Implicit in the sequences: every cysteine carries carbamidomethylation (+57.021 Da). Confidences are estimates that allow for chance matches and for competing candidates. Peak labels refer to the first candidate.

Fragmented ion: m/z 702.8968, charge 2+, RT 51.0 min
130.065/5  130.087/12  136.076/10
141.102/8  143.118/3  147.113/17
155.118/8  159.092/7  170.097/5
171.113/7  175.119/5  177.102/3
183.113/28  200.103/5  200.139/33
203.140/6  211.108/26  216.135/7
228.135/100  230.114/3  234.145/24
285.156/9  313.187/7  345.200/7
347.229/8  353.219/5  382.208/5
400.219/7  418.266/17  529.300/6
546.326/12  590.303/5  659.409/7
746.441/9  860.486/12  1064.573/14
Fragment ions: 147.11 y(1), 234.15 y(2), 347.23 y(3), 418.27 y(4), 546.33 y(5), 659.41 y(6), 746.44 y(7), 860.49 y(8), 1064.57 y(10), 228.14 b(2), 130.09 y(1)-NH3, 216.14 y(2)-H2O, 529.30 y(5)-NH3, 211.11 b(2)-NH3, 200.14 a(2), 143.12 internal LG-CO, 171.11 internal LG, 200.10 internal QA, 285.16 internal NLG, 313.19 internal IQA, 400.22 internal SIQA
Rank 1: INLGFNSIQALSK
Assignment confidence: 0.99
Mods: none | Molecular formula: C63H105N17O19 | Calculated mass: 1403.7773 Da | Neutral mass: 1403.779 Da | Stretches of unproven order: I1-N2, G4-F5

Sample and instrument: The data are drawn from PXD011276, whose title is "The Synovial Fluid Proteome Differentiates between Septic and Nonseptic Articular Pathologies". Derived from Equus caballus. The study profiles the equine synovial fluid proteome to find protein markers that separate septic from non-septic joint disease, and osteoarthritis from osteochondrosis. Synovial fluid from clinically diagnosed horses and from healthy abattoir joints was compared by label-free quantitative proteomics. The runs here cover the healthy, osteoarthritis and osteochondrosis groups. The sample: material: synovial fluid; health: osteoarthritis; extract: ProteoMiner low-abundance protein enrichment, on-bead tryptic digest. Digestion of the proteins employed trypsin. These spectra were measured on Q Exactive.